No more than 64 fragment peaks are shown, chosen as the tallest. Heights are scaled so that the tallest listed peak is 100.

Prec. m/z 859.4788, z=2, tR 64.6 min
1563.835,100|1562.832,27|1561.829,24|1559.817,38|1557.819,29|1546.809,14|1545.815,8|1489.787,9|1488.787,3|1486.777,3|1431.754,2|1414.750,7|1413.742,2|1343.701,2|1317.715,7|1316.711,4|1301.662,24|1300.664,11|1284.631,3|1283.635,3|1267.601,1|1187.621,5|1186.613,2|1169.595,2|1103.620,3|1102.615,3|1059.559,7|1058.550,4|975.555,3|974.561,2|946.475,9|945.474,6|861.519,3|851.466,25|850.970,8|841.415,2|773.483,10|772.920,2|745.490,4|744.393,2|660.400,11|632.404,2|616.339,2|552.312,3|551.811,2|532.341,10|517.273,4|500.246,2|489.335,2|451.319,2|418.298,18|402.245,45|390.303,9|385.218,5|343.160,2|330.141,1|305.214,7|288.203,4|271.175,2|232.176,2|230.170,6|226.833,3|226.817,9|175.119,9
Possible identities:
- (tmtpro)-LNQLSNQVDNLR: 99%
PTMs: a TMTpro tag on the N-terminus
Molecular formula: C66[13C]7H125N21[15N]2O24
Precursor mass error: -0.8 ppm
Cleavages seen: 10 of 11
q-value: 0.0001
Observed mass: 1716.943 Da
Order taken from the database: S5-N6
Fragment ions: y3+ at 402.245, b1+ at 418.298, b3+ at 660.400, y11+ at 1300.664, b2+ at 532.341, b4+ at 773.483, y1+ at 175.119, a1+ at 390.303, prec-NH3++ at 850.970, intact tag at 305.214, y8+ at 945.474, y3-NH3+ at 385.218, y4+ at 517.273, a4+ at 745.490, y9+ at 1058.550, b9+ at 1316.711, y2+ at 288.203, b7+ iso1 at 1103.620, y11-NH3+ iso1 at 1284.631, b7+ at 1102.615, y11-NH3+ at 1283.635, a3+ at 632.404, y4-NH3+ at 500.246, y10+ at 1186.613, y5+ at 616.339, y6+ at 744.393, y7-NH3+ at 841.415, b6+ at 974.561, y10-NH3+ at 1169.595, internal-QVD at 343.160, y2-NH3+ at 271.175, internal-SNQ at 330.141

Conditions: The digestion used trypsin. Tandem mass spectra were obtained on Orbitrap Fusion Lumos.